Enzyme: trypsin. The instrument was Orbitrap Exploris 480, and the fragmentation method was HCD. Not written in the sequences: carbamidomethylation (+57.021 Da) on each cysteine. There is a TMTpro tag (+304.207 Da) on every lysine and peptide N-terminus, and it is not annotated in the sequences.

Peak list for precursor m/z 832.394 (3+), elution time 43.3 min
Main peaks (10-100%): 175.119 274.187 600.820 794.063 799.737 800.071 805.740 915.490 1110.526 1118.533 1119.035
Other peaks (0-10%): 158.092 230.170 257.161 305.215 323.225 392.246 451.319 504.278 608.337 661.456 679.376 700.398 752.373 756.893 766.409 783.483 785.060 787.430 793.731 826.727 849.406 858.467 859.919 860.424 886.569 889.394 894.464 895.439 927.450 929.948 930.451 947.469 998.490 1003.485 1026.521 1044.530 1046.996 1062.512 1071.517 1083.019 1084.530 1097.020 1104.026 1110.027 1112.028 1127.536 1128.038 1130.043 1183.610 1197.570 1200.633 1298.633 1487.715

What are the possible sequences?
{"SFS(ph)ASQSTDREGASPVTEVR": 0.98}

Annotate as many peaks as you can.
175.119 (y1); 274.187 (y2); 504.278 (y4); 700.398 (y6); 787.430 (y7); 858.467 (y8); 915.490 (y9); 1044.530 (y10); 1200.633 (y11); 600.820 (y11^2+); 752.373 (y14^2+); 859.919 (y16^2+); 895.439 (y17^2+); 392.246 (b1); 158.092 (y1-NH3); 257.161 (y2-NH3); 1026.521 (y10-H2O); 1183.610 (y11-NH3); 1298.633 (y12-NH3); 929.948 (y18-H3PO4^2+); 1003.485 (y19-H3PO4^2+); 608.337 (b3-H3PO4); 679.376 (b4-H3PO4); 766.409 (b5-H3PO4); 894.464 (b6-H3PO4); 1197.570 (b9-H3PO4); 849.406 (b14-H3PO4^2+); 889.394 (b14-H2O^2+); 947.469 (b16-H3PO4^2+); 1062.512 (b18-H3PO4^2+); 799.737 (precursor-H3PO4^3+); 826.727 (precursor-NH3^3+); 305.215 (cleaved tag); 800.071 (precursor-H3PO4^3+ M+1); 860.424 (y16^2+ M+1); 930.451 (y18-H3PO4^2+ M+1)